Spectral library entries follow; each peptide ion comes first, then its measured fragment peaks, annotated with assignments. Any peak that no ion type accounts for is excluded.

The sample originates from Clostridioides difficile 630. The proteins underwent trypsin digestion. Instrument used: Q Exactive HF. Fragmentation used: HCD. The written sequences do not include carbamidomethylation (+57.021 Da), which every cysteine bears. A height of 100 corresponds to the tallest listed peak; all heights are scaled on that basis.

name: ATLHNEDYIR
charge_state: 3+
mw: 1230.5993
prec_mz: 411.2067
mz: [102.055, 110.072, 136.076, 145.098, 175.119, 288.202, 451.267, 473.720, 566.291, 695.338, 809.378, 946.443]
ab: [12, 67, 100, 17, 34, 13, 34, 45, 12, 15, 59, 16]
annotation: ["imm(E)", "imm(H)", "imm(Y)", "a2", "y1", "y2", "y3", "y7++", "y4", "y5", "y6", "y7"]
Confidence: confident

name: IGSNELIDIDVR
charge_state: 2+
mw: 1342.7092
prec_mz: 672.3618
mz: [143.118, 158.093, 171.113, 175.119, 202.083, 244.093, 274.187, 331.124, 355.161, 357.177, 388.145, 389.213, 444.210, 483.221, 484.204, 501.229, 502.300, 597.294, 614.314, 617.326, 730.409, 843.495, 954.528, 972.534, 1173.614, 1230.640]
ab: [4, 3, 17, 20, 11, 10, 100, 10, 9, 3, 11, 10, 3, 8, 13, 11, 26, 3, 6, 53, 61, 51, 4, 18, 8, 25]
annotation: ["a2", "y1-NH3", "b2", "y1", "int. SN", "int. NE", "y2", "int. SNE", "b4-NH3", "int. NEL", "int. GSNE", "y3", "int. SNEL", "b5-H2O", "b5-NH3", "b5", "y4", "b6-NH3", "b6", "y5", "y6", "y7", "y8-H2O", "y8", "y10", "y11"]
Confidence: confident

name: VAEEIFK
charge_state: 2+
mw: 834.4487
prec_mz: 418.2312
mz: [120.081, 129.103, 130.087, 143.118, 147.113, 171.113, 294.182, 330.131, 372.178, 407.266, 536.308, 665.352, 736.388]
ab: [100, 37, 62, 43, 31, 20, 73, 31, 11, 12, 23, 35, 65]
annotation: ["imm(F)", "y1-H2O", "y1-NH3", "a2", "y1", "b2", "y2", "int. AEE", "int. EEI", "y3", "y4", "y5", "y6"]
Confidence: confident